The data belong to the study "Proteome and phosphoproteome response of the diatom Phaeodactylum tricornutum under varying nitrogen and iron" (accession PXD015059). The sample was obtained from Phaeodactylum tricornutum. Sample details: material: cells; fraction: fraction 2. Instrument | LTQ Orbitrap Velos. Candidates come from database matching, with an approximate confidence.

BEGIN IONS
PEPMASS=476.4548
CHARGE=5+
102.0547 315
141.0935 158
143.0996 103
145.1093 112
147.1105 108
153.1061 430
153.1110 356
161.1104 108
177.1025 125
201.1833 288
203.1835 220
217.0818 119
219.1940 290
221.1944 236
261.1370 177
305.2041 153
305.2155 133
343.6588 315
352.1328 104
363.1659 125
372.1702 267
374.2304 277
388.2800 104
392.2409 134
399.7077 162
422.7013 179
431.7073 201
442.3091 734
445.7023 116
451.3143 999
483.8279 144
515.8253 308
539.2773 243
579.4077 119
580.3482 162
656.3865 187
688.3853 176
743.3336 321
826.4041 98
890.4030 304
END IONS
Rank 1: [+304.2054]-SM[+15.9949]M[+15.9949]GFISEEM[+15.9949]K[+304.2054]K[+304.2054]
Posterior probability: 99%
Mods: an iTRAQ 8-plex tag on the N-terminus, oxidation on M2, oxidation on M3, oxidation on M10, an iTRAQ 8-plex tag on K11 and an iTRAQ 8-plex tag on K12
Calculated monoisotopic mass: 2377.2460 Da
Precursor mass error: -3.5 ppm
Share of listed intensity explained: 47%
Cleavages seen: 9 of 11
Fragment ions: {"102.0547": "imm. E", "305.2155": "cleaved tag", "352.1328": "M[+15.9949]GF internal", "392.2409": "b1+", "442.3091": "y2++", "451.3143": "y1+", "483.8279": "y3-CH4SO++", "515.8253": "y3++", "539.2773": "b2+", "580.3482": "y4++", "656.3865": "y6-CH4SO++", "688.3853": "y6++", "743.3336": "b4+", "826.4041": "b5-CH4SO+", "890.4030": "b5+"}